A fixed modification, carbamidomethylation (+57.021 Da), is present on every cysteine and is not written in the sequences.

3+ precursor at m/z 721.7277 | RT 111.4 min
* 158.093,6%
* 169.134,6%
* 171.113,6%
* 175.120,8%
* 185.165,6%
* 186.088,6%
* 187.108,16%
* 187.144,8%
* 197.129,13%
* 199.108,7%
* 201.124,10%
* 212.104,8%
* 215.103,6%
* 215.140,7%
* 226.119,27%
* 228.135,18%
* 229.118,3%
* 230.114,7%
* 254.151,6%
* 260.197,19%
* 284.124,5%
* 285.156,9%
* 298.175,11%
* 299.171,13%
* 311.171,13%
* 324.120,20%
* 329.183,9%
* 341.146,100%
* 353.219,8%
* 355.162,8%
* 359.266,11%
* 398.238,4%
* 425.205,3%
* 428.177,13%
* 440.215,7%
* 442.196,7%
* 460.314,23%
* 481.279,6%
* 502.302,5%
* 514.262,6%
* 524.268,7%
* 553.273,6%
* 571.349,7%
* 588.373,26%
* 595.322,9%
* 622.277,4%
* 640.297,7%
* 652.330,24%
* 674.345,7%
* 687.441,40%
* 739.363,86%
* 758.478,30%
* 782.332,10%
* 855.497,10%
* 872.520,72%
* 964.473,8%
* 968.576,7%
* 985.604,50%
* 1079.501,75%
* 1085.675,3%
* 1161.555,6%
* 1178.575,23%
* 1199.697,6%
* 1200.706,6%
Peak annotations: 158.093 -> NA-CO internal; 169.134 -> a2; 171.113 -> AV internal; 186.088 -> NA internal; 187.108 -> DV-CO internal; 197.129 -> b2; 199.108 -> PT internal; 201.124 -> TV internal; 212.104 -> QT-H2O internal; 215.103 -> DV internal; 226.119 -> PQ internal; 228.135 -> LN internal; 230.114 -> QT internal; 260.197 -> y2; 284.124 -> PEG internal; 285.156 -> NAV internal; 298.175 -> b3; 299.171 -> LNA internal; 311.171 -> VQT-H2O internal; 329.183 -> VQT internal; 341.146 -> PQD internal; 355.162 -> PEGA internal; 359.266 -> y3; 398.238 -> VLNA internal; 425.205 -> PTPE internal; 428.177 -> SPQD internal; 440.215 -> PQDV internal; 442.196 -> PEGAS internal; 460.314 -> y4; 524.268 -> b5; 571.349 -> y5-NH3; 588.373 -> y5; 652.330 -> b7; 687.441 -> y6; 739.363 -> b8; 758.478 -> y7; 855.497 -> y8-NH3; 872.520 -> y8; 964.473 -> b10; 968.576 -> y9-NH3; 985.604 -> y9; 1079.501 -> b11; 1178.575 -> b12; 1199.697 -> y11; 1200.706 -> y11 iso1
Best hit: VPTPEGASPQDVLNAVQTVLK [very strong, 99%]
Modifications: none; Calculated mass: 2162.1583 Da; Mass error: +1.4 ppm; Intensity explained: 86%; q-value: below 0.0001; Neutral mass: 2162.161 Da; Stretches of unproven order: V1-P2, P4-E5, G6-A7, P9-Q10, L20-K21

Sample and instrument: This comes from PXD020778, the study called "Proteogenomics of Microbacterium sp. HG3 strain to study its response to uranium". The origin of the sample is Microbacterium sp. The sample: strain: HG3. Digestion of the proteins employed trypsin. The peptides were measured on Q Exactive HF.